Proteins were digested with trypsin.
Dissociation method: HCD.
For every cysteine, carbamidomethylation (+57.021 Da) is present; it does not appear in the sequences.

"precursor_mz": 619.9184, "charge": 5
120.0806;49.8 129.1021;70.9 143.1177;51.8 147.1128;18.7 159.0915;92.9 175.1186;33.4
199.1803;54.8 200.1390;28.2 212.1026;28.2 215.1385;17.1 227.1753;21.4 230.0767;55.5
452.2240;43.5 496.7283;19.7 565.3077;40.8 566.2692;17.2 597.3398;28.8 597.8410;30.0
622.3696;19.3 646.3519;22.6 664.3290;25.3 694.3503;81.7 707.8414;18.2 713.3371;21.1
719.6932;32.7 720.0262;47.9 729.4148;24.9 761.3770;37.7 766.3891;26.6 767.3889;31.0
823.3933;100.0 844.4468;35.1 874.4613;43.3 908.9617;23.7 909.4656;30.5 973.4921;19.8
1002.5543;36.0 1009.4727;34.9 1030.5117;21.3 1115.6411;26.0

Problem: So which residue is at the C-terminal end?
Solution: That is arginine (R).

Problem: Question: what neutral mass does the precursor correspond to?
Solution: (m/z − 1.00728) × 5 = 3094.556 Da.

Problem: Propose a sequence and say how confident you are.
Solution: {"ILVNHQSFPNEEN(+0.98)DVDKIKLDQETLR": 0.99}

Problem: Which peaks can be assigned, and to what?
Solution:
a2 199.1803
Imm-F 120.0806
y18^3 iso1 720.0262
y7 874.4613
y6 761.3770
y8 1002.5543
y14^2 844.4468
y1 175.1186
y18^3 719.6932
y15^2 iso1 909.4656
y9 1115.6411
y12^2 729.4148
y15^2 908.9617
y5 646.3519
b2 227.1753
y17^2 1030.5117
y16^2 973.4921
y10^2 622.3696

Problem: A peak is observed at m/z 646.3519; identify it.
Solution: The signal at m/z 646.3519 corresponds to y5, namely the last 5 residues (QETLR), charge 1+.

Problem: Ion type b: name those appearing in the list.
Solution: b2.

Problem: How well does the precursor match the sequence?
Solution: Against the calculated m/z of 619.9187, the error is -0.5 ppm.